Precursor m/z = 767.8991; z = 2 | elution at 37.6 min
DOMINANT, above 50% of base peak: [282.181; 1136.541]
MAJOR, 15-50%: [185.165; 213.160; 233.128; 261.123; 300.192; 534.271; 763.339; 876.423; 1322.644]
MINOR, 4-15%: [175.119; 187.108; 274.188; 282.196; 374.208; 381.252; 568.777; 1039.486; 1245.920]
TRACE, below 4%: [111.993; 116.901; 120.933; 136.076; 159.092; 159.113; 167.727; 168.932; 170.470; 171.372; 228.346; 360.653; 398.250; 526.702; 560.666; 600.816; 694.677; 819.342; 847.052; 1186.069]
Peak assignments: 175.119 y1 +R; 274.188 y2 +V; 534.271 y4 +ME; 763.339 y7 +GGD; 876.423 y8 +L; 1039.486 y9 +Y; 1136.541 y10 +P; 568.777 y10²⁺; 1322.644 y12 +SV; 213.160 b2 +LV; 300.192 b3 +S; 282.181 b3-H2O; 381.252 b4-H2O; 185.165 a2; 159.113 internal VS-CO; 187.108 internal VS; 233.128 internal PY-CO; 261.123 internal PY; 374.208 internal PYL; 136.076 Imm-Y
Suggested sequence: LVSVPYLGGDMEVR (near certain, 99%)
Mods: none
Theoretical neutral mass: 1533.7861 Da
Error: -1.6 ppm
Explained intensity: 86%
Bonds covered: 9 of 13
Precursor neutral mass: 1533.784 Da

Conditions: The proteins were cleaved with trypsin. The experiment used Q Exactive as its mass spectrometer.